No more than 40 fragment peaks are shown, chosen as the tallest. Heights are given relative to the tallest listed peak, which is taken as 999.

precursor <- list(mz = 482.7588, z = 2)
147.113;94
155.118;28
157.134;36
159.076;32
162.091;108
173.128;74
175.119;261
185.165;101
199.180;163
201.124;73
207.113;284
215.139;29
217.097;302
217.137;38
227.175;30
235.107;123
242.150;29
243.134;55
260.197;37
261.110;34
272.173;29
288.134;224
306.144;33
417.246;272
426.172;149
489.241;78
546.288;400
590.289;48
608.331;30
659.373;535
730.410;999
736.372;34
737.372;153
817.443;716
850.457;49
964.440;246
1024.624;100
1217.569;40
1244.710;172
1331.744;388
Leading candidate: FSALELER (99%)
Chemical formula: C43H69N11O14 | Precursor mass error: +0.5 ppm | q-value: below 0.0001 | Observed mass: 963.503 Da | Stretches of unproven order: L6-E7
Interpreted peaks:
147.113;94 ?
155.118;28 ?
157.134;36 ?
159.076;32 int(SA)
162.091;108 ?
173.128;74 ?
175.119;261 y1
185.165;101 ?
199.180;163 ?
201.124;73 ?
207.113;284 a2
215.139;29 int(LE-CO)
217.097;302 b2-H2O
217.137;38 ?
227.175;30 ?
235.107;123 b2
242.150;29 ?
243.134;55 int(LE)
260.197;37 ?
261.110;34 ?
272.173;29 ?
288.134;224 b3-H2O
306.144;33 b3
417.246;272 y3
426.172;149 ?
489.241;78 ?
546.288;400 y4
590.289;48 ?
608.331;30 ?
659.373;535 y5
730.410;999 y6
736.372;34 ?
737.372;153 ?
817.443;716 y7
850.457;49 ?
964.440;246 ?
1024.624;100 ?
1217.569;40 ?
1244.710;172 ?
1331.744;388 ?

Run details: The analysed material came from Mus musculus. Experimental condition: material: RNA pull-down eluate from differentiated neuronal cell lysate; extract: desthiobiotinylated RNA affinity purification. Proteolysis: trypsin. Which instrument? Q Exactive HF. Fragment m/z values are singly charged equivalents where a charge could be assigned, and as recorded otherwise.